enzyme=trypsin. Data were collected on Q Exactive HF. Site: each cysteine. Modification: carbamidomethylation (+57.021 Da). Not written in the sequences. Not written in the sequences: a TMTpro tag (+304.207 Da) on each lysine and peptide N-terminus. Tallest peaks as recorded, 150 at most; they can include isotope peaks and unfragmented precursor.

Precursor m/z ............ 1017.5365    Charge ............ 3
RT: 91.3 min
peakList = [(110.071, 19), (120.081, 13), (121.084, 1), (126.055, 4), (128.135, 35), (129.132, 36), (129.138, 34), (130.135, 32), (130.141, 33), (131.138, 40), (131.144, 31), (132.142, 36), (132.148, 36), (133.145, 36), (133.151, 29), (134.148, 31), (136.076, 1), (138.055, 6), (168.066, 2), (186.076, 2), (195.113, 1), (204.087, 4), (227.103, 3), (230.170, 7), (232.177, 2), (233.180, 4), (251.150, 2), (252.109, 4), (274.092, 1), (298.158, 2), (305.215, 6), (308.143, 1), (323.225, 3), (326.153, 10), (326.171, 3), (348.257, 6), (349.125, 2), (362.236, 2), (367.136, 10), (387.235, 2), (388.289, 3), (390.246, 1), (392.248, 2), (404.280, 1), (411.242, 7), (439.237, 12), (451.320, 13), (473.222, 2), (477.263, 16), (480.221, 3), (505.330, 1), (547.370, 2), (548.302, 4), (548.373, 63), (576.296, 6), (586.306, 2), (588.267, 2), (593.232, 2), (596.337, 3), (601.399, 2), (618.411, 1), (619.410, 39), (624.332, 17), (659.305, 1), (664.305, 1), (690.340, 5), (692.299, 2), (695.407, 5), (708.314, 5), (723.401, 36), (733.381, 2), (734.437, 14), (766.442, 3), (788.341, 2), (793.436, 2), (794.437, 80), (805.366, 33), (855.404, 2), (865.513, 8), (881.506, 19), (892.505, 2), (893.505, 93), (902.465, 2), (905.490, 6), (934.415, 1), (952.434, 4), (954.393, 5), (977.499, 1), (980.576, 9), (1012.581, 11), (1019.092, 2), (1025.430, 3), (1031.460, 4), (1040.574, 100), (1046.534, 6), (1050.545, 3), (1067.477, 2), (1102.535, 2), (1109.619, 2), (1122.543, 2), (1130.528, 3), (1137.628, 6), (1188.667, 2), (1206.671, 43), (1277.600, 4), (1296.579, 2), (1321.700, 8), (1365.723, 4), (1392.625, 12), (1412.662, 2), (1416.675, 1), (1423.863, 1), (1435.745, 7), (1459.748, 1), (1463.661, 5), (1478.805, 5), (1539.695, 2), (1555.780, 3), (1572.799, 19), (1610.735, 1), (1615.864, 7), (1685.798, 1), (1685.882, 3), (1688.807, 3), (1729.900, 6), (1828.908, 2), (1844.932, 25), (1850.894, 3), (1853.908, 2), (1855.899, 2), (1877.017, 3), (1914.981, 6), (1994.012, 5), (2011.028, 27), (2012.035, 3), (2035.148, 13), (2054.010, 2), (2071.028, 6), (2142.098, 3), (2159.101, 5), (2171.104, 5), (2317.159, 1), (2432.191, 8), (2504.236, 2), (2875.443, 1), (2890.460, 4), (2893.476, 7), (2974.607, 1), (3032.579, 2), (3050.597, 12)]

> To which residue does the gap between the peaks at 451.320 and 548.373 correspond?
The step is 97.053; proline (P) has residue mass 97.053 and matches it.

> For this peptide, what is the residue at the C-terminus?
Lysine (K)

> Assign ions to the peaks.
mz,ion
110.071,H immonium
120.081,F immonium
121.084,F immonium isotope
128.135,reporter
129.132,reporter
129.138,reporter
130.135,reporter
130.141,reporter
131.138,reporter
131.144,reporter
132.142,reporter
132.148,reporter
133.145,reporter
133.151,reporter
134.148,reporter
195.113,int(PP)
227.103,int(PE)
251.150,int(IH)
252.109,int(HN)
305.215,intact tag
326.153,int(PPM)
326.171,int(PEV)
362.236,b1
367.136,int(HND)
439.237,int(PPMI)
451.320,y1
473.222,int(FPPM)
477.263,b2
480.221,int(IHND)
548.373,y2
576.296,int(PPMIH)
588.267,int(PEVFD)
596.337,a3
601.399,y3-H2O
619.410,y3
624.332,b3
659.305,int(PEVFDA)
690.340,int(PPMIHN)
695.407,a4
708.314,int(PMIHND)
723.401,b4
734.437,y4
766.442,a5
794.437,b5
865.513,a6
881.506,y5
893.505,b6
980.576,y6
1012.581,a7
1040.574,b7
1109.619,y7
1137.628,b8
1188.667,y8-H2O
1206.671,y8
1321.700,y9
1365.723,b10
1435.745,y10
1478.805,b11
1555.780,y11-NH3
1572.799,y11
1615.864,b12
1685.882,y12
1729.900,b13
1844.932,b14
1994.012,y15-NH3
2011.028,y15
2012.035,y15 isotope
2054.010,b16-NH3
2071.028,b16
2317.159,b18
2432.191,b19
3050.597,parent

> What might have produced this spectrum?
GDFVAVFPPMIHNDPEVFDAPK, 99%

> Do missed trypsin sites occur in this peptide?
It has none.